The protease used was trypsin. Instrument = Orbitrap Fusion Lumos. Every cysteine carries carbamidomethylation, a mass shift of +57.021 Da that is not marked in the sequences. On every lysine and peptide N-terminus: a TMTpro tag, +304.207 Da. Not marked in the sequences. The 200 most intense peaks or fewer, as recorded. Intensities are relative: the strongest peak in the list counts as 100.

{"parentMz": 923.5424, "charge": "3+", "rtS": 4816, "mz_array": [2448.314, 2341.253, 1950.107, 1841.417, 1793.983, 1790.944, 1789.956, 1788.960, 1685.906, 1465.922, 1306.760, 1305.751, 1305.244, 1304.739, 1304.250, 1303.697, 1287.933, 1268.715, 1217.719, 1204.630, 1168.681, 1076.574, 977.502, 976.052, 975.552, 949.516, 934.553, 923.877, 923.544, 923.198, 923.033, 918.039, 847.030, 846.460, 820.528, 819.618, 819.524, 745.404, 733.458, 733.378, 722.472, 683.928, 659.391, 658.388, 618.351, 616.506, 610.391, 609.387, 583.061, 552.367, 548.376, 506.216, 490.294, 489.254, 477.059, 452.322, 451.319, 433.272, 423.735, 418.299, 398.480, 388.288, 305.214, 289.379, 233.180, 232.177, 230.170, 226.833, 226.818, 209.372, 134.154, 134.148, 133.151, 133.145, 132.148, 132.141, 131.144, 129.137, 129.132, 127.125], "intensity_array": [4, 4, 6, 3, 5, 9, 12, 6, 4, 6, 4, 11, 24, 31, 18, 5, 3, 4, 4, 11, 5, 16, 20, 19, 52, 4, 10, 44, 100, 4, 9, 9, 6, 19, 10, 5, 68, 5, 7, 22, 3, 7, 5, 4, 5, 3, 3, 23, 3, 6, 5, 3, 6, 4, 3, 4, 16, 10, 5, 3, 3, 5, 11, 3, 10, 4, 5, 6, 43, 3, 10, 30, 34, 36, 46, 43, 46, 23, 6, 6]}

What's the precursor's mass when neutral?
It comes to 2767.605 Da, via (m/z − 1.00728) × 3.

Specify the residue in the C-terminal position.
K, that is, lysine.

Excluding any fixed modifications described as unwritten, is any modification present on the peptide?
No, nothing to report.

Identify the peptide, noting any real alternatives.
1. QGQDLMVQVVKDPLGTK | 99%

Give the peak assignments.
reporter at 127.13, reporter at 129.13, reporter at 129.14, reporter at 131.14, reporter at 132.14, reporter at 132.15, reporter at 133.15, reporter at 133.15, reporter at 134.15, reporter at 134.15, cleaved tag at 305.21, b1 at 433.27, y1 at 451.32, y1 13C at 452.32, b2 at 490.29, y2 at 552.37, y3 at 609.39, y3 13C at 610.39, b3 at 618.35, y7(2+) at 683.93, y4 at 722.47, b4 at 733.38, y8(2+) at 733.46, y5 at 819.52, y5 13C at 820.53, b5 at 846.46, y10(2+) at 847.03, b11(2+) at 918.04, precursor(3+) at 923.54, precursor(3+) 13C at 923.88, y6 at 934.55, b12(2+) at 975.55, b12(2+) 13C at 976.05, b6 at 977.50, b7 at 1076.57, y16(2+) at 1168.68, b8 at 1204.63, b9 at 1303.70, y8 at 1465.92, b12 at 1950.11

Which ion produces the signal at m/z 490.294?
Ion: b2. m/z: 490.294. Corresponds to the first 2 residues (QG), charge 1+.

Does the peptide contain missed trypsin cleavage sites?
1 altogether: after K11.

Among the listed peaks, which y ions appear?
y1, y2, y3, y4, y5, y6, y7, y8, y10 and y16.